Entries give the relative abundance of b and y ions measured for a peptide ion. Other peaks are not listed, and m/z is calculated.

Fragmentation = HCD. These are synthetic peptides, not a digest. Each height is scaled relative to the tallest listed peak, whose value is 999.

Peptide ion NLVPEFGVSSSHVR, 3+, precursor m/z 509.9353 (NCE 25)
175.119	13 [y1]
228.134	215 [b2]
274.187	6 [y2]
327.203	204 [b3]
336.675	3 [y6++]
414.720	4 [y8++]
488.254	31 [y9++]
498.278	12 [y4]
552.775	22 [y10++]
585.310	32 [y5]
601.302	999 [y11++]
650.836	319 [y12++]
672.342	94 [y6]
707.378	14 [y13++]
757.388	7 [b7]
771.411	16 [y7]
828.432	45 [y8]
975.501	78 [y9]
1104.543	14 [y10]

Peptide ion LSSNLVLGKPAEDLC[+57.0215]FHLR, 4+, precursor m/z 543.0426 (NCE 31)
175.119	181 [y1]
201.123	366 [b2]
213.135	32 [y3++]
286.669	51 [y4++]
288.203	124 [y2]
366.684	66 [y5++]
402.198	270 [b4]
419.873	135 [y10+++]
423.226	120 [y6++]
425.262	160 [y3]
480.740	45 [y7++]
481.578	35 [y12+++]
515.282	119 [b5]
519.273	206 [y13+++]
545.261	43 [y8++]
552.296	168 [y14+++]
572.330	239 [y4]
580.779	66 [y9++]
589.991	77 [y15+++]
614.351	107 [b6]
627.989	42 [b17+++]
628.005	42 [y16+++]
629.306	999 [y10++]
657.016	135 [y17+++]
686.026	155 [y18+++]
693.353	153 [y11++]
721.864	621 [y12++]
732.361	263 [y5]
778.406	988 [y13++]
827.940	672 [y14++]
845.445	106 [y6]
884.482	180 [y15++]
941.504	53 [y16++]
960.472	104 [y7]
1089.515	58 [y8]
1160.552	57 [y9]
1257.604	441 [y10]

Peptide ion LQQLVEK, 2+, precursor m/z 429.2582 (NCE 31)
147.113	428 [y1]
242.150	915 [b2]
276.155	624 [y2]
370.208	285 [b3]
372.716	50 [y6++]
375.224	597 [y3]
483.293	56 [b4]
488.308	442 [y4]
616.366	999 [y5]
744.425	528 [y6]

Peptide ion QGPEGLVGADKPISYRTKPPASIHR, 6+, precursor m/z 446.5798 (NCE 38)
156.593	54 [y2++]
175.119	999 [y1]
186.087	92 [b2]
195.115	44 [y5+++]
213.135	52 [y3++]
256.651	31 [y4++]
283.140	200 [b3]
292.169	16 [y5++]
312.178	499 [y2]
340.696	265 [y6++]
389.222	486 [y7++]
412.183	51 [b4]
425.262	252 [y3]
469.204	337 [b5]
471.597	49 [y12+++]
509.291	38 [y13+++]
512.294	871 [y4]
541.642	365 [y14+++]
581.844	25 [y10++]
582.288	309 [b6]
583.331	596 [y5]
584.341	218 [y15+++]
622.683	17 [y16+++]
646.362	44 [y17+++]
663.375	166 [y11++]
665.369	51 [y18+++]
665.693	51 [b19+++]
680.384	847 [y6]
698.392	127 [y19+++]
706.891	573 [y12++]
763.434	322 [y13++]
777.437	396 [y7]
811.960	986 [y14++]
830.459	58 [y23+++]
876.007	40 [y15++]
905.532	47 [y8]
933.521	16 [y16++]
1006.579	49 [y9]

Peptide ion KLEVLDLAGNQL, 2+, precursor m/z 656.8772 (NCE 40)
132.102	339 [y1]
242.186	229 [b2]
260.160	191 [y2]
349.708	25 [b6++]
371.229	442 [b3]
374.203	30 [y3]
406.250	12 [b7++]
441.768	13 [b8++]
470.297	417 [b4]
502.262	23 [y5]
583.381	489 [b5]
698.408	999 [b6]
811.492	618 [b7]
882.529	170 [b8]
939.551	131 [b9]
1053.594	57 [b10]
1181.652	12 [b11]

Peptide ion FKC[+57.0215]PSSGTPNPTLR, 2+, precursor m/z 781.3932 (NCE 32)
175.119	72 [y1]
276.171	272 [b2]
288.203	36 [y2]
389.251	10 [y3]
436.201	437 [b3]
486.303	73 [y4]
563.796	56 [y11++]
600.346	9 [y5]
643.812	183 [y12++]
697.399	228 [y6]
707.859	49 [y13++]
798.447	48 [y7]
855.468	115 [y8]
942.500	113 [y9]
1029.532	130 [y10]
1126.585	999 [y11]
1286.616	268 [y12]

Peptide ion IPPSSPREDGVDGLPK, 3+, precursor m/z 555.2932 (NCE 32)
147.113	250 [y1]
211.144	175 [b2]
244.166	484 [y2]
414.271	84 [y4]
432.732	19 [b8++]
568.291	36 [b11++]
635.325	136 [y12++]
654.315	130 [b13++]
678.841	112 [y13++]
685.388	68 [y7]
710.857	41 [b14++]
727.368	999 [y14++]
759.383	28 [b15++]
775.894	121 [y15++]
1307.623	21 [b13]

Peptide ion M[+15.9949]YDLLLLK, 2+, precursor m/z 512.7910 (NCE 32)
147.113	999 [y1]
260.197	809 [y2]
311.106	230 [b2]
373.281	536 [y3]
426.133	294 [b3]
439.273	7 [y7++]
486.365	454 [y4]
539.217	186 [b4]
599.449	482 [y5]
652.301	144 [b5]
714.476	989 [y6]
765.385	54 [b6]
877.539	371 [y7]

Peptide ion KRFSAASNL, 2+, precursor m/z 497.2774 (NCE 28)
132.102	275 [y1]
246.145	400 [y2]
285.203	168 [b2]
331.193	141 [b6++]
333.177	158 [y3]
374.709	165 [b7++]
431.730	999 [b8++]
590.341	289 [b5]
661.378	817 [b6]
709.352	67 [y7]
748.410	681 [b7]
862.453	641 [b8]
865.453	161 [y8]

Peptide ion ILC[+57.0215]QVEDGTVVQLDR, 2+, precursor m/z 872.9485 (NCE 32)
175.119	224 [y1]
227.175	197 [b2]
290.146	120 [y2]
387.206	264 [b3]
403.230	150 [y3]
515.265	133 [b4]
531.289	322 [y4]
614.333	90 [b5]
630.357	311 [y5]
679.849	5 [y12++]
729.425	150 [y6]
743.376	23 [b6]
759.865	46 [y13++]
816.406	8 [y14++]
830.473	92 [y7]
858.403	21 [b7]
887.495	562 [y8]
915.424	8 [b8]
1002.521	468 [y9]
1016.472	10 [b9]
1115.540	10 [b10]
1131.564	999 [y10]
1214.609	7 [b11]
1230.632	540 [y11]
1342.667	36 [b12]
1358.691	217 [y12]
1518.722	136 [y13]

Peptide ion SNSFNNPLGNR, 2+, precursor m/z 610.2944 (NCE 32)
175.119	100 [y1]
202.082	384 [b2]
278.664	18 [y5++]
289.114	172 [b3]
289.162	73 [y2]
335.685	10 [y6++]
346.183	376 [y3]
392.707	7 [y7++]
436.183	9 [b4]
459.267	88 [y4]
466.241	9 [y8++]
509.757	6 [y9++]
550.226	25 [b5]
556.320	999 [y5]
664.269	19 [b6]
670.363	351 [y6]
784.406	521 [y7]
874.405	3 [b8]
931.474	251 [y8]
1018.506	303 [y9]

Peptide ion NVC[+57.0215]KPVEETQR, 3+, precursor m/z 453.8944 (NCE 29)
175.119	56 [y1]
202.616	10 [y3++]
214.119	80 [b2]
303.178	48 [y2]
404.225	153 [y3]
429.719	106 [y7++]
493.767	118 [y8++]
533.268	280 [y4]
573.782	218 [y9++]
599.297	6 [b5]
623.316	26 [y10++]
662.310	222 [y5]
761.379	71 [y6]
858.432	999 [y7]
986.527	8 [y8]

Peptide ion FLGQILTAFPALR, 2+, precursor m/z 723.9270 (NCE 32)
175.119	89 [y1]
261.160	373 [b2]
288.203	13 [y2]
318.181	73 [b3]
359.240	16 [y3]
388.227	5 [y7++]
446.240	232 [b4]
456.293	255 [y4]
501.311	3 [y9++]
559.324	85 [b5]
603.361	252 [y5]
672.408	11 [b6]
674.398	310 [y6]
773.456	5 [b7]
775.446	732 [y7]
844.493	15 [b8]
888.530	999 [y8]
1001.614	453 [y9]
1129.673	46 [y10]
1186.694	374 [y11]
1299.778	11 [y12]